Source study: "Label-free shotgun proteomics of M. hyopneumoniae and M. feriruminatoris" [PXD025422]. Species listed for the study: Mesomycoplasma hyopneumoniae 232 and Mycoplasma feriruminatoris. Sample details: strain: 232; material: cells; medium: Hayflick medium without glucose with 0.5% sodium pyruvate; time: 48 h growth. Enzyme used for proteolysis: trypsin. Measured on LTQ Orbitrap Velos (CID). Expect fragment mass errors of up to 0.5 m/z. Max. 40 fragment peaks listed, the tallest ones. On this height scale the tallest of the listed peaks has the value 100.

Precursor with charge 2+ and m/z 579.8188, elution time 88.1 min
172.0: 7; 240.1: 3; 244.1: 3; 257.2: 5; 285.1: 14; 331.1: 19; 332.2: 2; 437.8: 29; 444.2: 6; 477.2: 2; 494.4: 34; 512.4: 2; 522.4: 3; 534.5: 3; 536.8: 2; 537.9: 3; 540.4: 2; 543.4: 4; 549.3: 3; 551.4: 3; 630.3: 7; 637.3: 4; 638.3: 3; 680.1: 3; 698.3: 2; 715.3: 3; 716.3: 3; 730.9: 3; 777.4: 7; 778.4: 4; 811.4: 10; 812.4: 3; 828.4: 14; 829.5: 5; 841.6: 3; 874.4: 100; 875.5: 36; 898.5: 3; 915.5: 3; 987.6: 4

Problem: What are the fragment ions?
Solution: 244.1 = y2+; 331.1 = y3+; 444.2 = y4+; 630.3 = y5+; 777.4 = y6+; 874.4 = y7+; 437.8 = y7++; 987.6 = y8+; 494.4 = y8++; 551.4 = y9++; 172.0 = b2+; 285.1 = b3+; 715.3 = b6+; 828.4 = b7+; 915.5 = b8+; 698.3 = b6-NH3+; 811.4 = b7-NH3+; 898.5 = b8-NH3+; 257.2 = a3+; 778.4 = y6+ 13C; 812.4 = b7-NH3+ 13C; 829.5 = b7+ 13C; 875.5 = y7+ 13C

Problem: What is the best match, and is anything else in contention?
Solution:
#1 GNLPFWISPK	very high

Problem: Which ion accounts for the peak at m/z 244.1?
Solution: Ion: y2+. m/z: 244.1. Corresponds to the last 2 residues (PK), charge 1+.

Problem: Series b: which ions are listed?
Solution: b2, b3, b6, b7 and b8.